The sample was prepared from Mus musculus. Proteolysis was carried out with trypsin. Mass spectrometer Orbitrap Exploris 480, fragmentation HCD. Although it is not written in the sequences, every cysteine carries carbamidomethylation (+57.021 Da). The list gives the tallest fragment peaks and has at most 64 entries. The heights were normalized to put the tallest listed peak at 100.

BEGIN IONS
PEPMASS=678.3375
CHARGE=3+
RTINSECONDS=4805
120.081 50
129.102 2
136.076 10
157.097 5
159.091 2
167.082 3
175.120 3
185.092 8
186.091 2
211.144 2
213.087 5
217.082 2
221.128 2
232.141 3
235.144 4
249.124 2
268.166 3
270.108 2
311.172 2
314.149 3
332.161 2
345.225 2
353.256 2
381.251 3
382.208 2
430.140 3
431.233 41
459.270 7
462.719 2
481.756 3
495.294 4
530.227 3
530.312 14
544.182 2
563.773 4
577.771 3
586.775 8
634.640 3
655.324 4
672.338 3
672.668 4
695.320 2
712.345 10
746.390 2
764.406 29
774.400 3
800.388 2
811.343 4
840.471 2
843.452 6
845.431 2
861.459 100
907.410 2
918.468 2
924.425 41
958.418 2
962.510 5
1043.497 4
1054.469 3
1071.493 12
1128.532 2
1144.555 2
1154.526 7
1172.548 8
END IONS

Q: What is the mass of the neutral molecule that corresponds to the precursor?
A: Multiplying (m/z − 1.00728) by 3 gives a neutral mass of 2031.991 Da.

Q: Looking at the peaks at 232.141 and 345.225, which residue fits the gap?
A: Subtraction gives 113.084, which matches the residue mass of leucine or isoleucine (L/I) (113.084).

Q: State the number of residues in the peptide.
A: Its length is 19 residues.

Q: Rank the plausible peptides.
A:
#1 LPGINCGPDFTPSFANLGR (very strong, 98%)

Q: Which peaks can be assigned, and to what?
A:
mz,ion
175.12,y1
232.14,y2
345.23,y3
459.27,y4
764.41,y7
861.46,y8
431.23,y8++
962.51,y9
481.76,y9++
211.14,b2
268.17,b3
381.25,b4
495.29,b5
655.32,b6
712.35,b7
924.43,b9
1071.49,b10
1172.55,b11
746.39,y7-H2O
843.45,y8-H2O
695.32,b7-NH3
1054.47,b10-NH3
1154.53,b11-H2O
353.26,a4
1043.50,a10
1144.56,a11
672.34,p-H2O+++
157.10,internal PS-CO
167.08,internal PS-H2O
185.09,internal PS
213.09,internal PD
221.13,internal FT-CO
249.12,internal FT
270.11,internal GPD
314.15,internal PSF-H2O
332.16,internal PSF
382.21,internal PGIN
430.14,internal CGPD
120.08,immonium F
672.67,p-H2O+++ M+1

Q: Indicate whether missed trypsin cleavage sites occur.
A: No, none.